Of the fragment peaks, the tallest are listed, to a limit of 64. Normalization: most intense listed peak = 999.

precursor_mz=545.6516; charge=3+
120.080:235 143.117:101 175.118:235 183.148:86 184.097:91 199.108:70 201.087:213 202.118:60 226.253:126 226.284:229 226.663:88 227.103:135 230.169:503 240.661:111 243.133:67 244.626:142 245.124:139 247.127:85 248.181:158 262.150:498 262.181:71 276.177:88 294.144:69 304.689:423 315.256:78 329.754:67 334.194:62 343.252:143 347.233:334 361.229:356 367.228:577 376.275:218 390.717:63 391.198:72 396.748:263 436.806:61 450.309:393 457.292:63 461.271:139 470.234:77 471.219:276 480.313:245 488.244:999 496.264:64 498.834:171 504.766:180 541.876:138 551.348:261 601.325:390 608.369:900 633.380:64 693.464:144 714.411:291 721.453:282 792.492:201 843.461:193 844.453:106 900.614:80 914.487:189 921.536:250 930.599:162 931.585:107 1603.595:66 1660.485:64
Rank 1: [TMT6plex]-HLAGLAELLPESR (confidence 99%)
Molecular formula: C70[13C]4H124N19[15N]O21
Theoretical neutral mass: 1633.9354 Da
Error: -1.5 ppm
Bonds covered: 11 of 12
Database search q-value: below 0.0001
Protein: Midasin (MDN1, Q9NU22)
Position in protein: 3142-3154
Neutral mass: 1633.933 Da
Assigned peaks:
120.080 235 ?
143.117 101 ?
175.118 235 y1
183.148 86 ?
184.097 91 ?
199.108 70 int(PE-CO)
201.087 213 int(AE)
202.118 60 ?
226.253 126 ?
226.284 229 ?
226.663 88 ?
227.103 135 int(PE)
230.169 503 tag ion
240.661 111 b2++
243.133 67 int(EL)
244.626 142 y4++
245.124 139 y2-NH3
247.127 85 ?
248.181 158 ?
262.150 498 y2
262.181 71 ?
276.177 88 b3++
294.144 69 ?
304.689 423 b4++
315.256 78 ?
329.754 67 ?
334.194 62 ?
343.252 143 ?
347.233 334 ?
361.229 356 b5++
367.228 577 b1
376.275 218 ?
390.717 63 ?
391.198 72 ?
396.748 263 b6++
436.806 61 ?
450.309 393 ?
457.292 63 ?
461.271 139 b7++
470.234 77 y4-H2O
471.219 276 y4-NH3
480.313 245 b2
488.244 999 y4
496.264 64 ?
498.834 171 ?
504.766 180 ?
541.876 138 ?
551.348 261 b3
601.325 390 y5
608.369 900 b4
633.380 64 ?
693.464 144 a5
714.411 291 y6
721.453 282 b5
792.492 201 b6
843.461 193 y7
844.453 106 ?
900.614 80 ?
914.487 189 y8
921.536 250 b7
930.599 162 ?
931.585 107 ?
1603.595 66 ?
1660.485 64 ?

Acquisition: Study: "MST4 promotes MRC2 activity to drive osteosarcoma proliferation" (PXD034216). The sample was obtained from Homo sapiens. Experimental condition: strain: SaOS-2; material: osteosarcoma cells; tmt mix: MST4 overexpression and empty vector control, three replicates each. Protease for the digest: trypsin. Spectra were acquired by HCD fragmentation; the instrument was Orbitrap Fusion.